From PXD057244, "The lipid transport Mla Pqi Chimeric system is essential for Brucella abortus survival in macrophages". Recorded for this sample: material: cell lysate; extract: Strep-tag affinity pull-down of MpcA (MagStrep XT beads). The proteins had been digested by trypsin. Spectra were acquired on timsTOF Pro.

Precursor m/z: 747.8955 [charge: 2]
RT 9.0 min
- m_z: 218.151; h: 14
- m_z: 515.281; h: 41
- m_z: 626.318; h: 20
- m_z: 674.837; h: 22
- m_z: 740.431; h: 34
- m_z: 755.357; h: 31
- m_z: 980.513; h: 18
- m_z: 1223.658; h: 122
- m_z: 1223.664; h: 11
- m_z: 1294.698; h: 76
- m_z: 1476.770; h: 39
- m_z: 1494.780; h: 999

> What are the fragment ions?
218.151 y2
515.281 y5
626.318 b6
674.837 b13++
740.431 y7
755.357 b7
980.513 b9
1223.664 y11
1294.698 y12
1494.780 precursor

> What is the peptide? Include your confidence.
AEAPKEEPKPAEAK, very strong, 99%

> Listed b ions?
b6, b7, b9 and b13.